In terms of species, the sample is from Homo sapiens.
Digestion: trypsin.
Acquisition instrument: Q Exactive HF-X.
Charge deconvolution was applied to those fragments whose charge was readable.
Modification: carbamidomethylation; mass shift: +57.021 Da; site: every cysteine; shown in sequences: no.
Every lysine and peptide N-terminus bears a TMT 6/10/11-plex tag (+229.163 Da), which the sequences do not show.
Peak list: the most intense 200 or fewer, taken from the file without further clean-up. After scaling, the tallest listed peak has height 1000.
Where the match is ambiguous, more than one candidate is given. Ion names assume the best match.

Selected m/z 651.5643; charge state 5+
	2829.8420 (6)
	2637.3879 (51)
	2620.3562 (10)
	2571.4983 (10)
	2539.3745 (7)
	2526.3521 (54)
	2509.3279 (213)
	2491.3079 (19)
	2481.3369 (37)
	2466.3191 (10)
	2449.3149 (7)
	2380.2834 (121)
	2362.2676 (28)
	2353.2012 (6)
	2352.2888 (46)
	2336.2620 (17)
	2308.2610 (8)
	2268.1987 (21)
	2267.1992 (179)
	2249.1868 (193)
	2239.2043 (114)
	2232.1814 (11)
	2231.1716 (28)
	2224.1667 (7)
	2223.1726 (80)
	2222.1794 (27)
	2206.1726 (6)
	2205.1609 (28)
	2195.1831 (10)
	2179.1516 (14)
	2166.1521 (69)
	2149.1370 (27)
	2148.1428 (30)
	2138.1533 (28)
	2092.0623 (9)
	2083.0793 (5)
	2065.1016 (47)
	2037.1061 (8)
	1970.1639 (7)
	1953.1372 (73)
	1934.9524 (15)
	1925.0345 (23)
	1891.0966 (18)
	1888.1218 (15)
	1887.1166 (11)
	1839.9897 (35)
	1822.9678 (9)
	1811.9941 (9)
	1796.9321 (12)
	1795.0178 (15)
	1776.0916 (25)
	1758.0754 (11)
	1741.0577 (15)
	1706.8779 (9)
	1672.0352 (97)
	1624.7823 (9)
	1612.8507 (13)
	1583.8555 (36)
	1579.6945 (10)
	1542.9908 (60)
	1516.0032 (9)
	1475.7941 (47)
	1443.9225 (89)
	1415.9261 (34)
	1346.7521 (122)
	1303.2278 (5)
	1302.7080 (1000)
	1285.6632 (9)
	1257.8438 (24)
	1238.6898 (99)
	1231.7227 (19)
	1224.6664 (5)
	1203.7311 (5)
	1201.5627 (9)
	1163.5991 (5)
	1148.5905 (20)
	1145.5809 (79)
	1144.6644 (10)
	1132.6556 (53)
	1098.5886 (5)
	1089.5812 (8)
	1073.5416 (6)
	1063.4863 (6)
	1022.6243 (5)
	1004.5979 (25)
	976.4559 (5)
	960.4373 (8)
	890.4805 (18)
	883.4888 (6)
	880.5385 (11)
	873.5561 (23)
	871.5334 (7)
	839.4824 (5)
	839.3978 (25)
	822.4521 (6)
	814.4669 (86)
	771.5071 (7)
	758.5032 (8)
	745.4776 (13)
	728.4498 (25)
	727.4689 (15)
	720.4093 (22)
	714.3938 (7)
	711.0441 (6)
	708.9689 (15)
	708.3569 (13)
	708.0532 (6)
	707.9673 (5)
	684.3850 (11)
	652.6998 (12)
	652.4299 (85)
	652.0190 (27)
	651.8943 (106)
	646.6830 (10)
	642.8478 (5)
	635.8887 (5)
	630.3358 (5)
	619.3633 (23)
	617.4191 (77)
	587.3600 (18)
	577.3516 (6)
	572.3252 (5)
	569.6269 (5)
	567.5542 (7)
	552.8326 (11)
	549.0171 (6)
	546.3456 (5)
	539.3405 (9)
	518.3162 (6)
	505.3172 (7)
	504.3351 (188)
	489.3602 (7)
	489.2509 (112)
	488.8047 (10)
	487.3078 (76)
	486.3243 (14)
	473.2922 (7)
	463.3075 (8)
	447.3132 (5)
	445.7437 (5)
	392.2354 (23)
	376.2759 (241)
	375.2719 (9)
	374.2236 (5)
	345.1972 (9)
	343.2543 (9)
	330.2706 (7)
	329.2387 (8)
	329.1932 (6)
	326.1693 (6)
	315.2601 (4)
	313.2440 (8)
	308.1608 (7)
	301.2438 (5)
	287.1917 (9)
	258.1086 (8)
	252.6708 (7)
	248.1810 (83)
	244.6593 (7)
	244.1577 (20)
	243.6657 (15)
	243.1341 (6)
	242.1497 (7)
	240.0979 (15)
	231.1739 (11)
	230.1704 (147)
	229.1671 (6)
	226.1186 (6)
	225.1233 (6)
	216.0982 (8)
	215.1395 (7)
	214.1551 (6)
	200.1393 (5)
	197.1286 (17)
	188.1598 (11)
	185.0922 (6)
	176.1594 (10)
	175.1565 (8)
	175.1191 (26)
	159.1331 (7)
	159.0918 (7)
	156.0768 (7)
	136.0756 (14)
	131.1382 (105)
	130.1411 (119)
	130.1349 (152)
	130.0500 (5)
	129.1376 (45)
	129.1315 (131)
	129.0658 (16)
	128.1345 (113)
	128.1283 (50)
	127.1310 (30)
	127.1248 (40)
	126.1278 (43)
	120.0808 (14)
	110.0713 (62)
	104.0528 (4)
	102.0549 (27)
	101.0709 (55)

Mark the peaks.
y1 at 376.2759, y2 at 504.3351, y2(2+) at 252.6708, y3 at 617.4191, y4 at 745.4776, y16(3+) at 708.0532, b1 at 287.1917, b4 at 873.5561, b5 at 1004.5979, b6 at 1132.6556, b7 at 1231.7227, b8 at 1346.7521, b9 at 1475.7941, b10 at 1612.8507, b12 at 1839.9897, b14 at 2065.1016, b15 at 2166.1521, b16 at 2267.1992, b17 at 2380.2834, b18 at 2509.3279, b19 at 2637.3879, y2-H2O at 486.3243, y2-NH3 at 487.3078, y2-NH3(2+) at 244.1577, y4-H2O at 727.4689, y4-NH3 at 728.4498, b12-NH3 at 1822.9678, b15-H2O at 2148.1428, b16-H2O at 2249.1868, b17-H2O at 2362.2676, b18-H2O at 2491.3079, b19-NH3 at 2620.3562, a7 at 1203.7311, a12 at 1811.9941, a14 at 2037.1061, a15 at 2138.1533, a16 at 2239.2043, a17 at 2352.2888, a18 at 2481.3369, imm. Q at 101.0709, imm. E at 102.0549, imm. M at 104.0528, imm. H at 110.0713, whole tag at 230.1704, reporter at 126.1278, reporter at 127.1248, reporter at 127.1310, reporter at 128.1283, reporter at 128.1345, reporter at 129.1315, reporter at 129.1376, reporter at 130.1349, reporter at 130.1411, reporter at 131.1382, whole tag isotope at 231.1739, y2-NH3(2+) isotope at 244.6593, b15-H2O isotope at 2149.1370, b16 isotope at 2268.1987

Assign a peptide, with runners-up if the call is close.
GKQTMQVDEHARPQTTLEQLQK
Posterior probability: 99%

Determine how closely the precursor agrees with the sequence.
From the calculated m/z, 651.5644, an error of -0.2 ppm follows.

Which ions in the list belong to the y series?
y1, y2, y3, y4 and y16.